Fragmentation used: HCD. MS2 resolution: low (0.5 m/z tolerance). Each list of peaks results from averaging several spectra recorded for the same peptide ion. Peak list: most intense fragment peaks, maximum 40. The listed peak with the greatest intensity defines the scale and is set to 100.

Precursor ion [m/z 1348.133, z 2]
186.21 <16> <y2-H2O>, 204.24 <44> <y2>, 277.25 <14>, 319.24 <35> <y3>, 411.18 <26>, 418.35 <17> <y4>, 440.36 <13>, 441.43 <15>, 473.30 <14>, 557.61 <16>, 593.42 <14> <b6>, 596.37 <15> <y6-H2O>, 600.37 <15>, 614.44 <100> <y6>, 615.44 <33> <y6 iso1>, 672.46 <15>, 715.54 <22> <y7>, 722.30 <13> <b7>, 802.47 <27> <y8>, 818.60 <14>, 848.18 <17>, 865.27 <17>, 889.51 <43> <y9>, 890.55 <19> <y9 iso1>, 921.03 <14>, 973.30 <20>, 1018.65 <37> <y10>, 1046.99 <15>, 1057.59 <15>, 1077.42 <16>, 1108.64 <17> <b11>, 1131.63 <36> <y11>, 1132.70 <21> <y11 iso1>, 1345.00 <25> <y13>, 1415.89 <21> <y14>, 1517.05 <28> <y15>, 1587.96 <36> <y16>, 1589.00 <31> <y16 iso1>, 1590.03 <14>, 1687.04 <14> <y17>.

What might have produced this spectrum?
{"DSEGGFETDAVATANVLESSTPVVDGK": 0.99}

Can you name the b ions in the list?
b6, b7 and b11.

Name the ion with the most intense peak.
That's y6 at m/z 614.44, in other words the last 6 residues (PVVDGK), charge 1+.

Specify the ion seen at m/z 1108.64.
At m/z 1108.64: b11, corresponding to the first 11 residues (DSEGGFETDAV), charge 1+.

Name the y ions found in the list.
y2, y3, y4, y6, y7, y8, y9, y10, y11, y13, y14, y15, y16 and y17.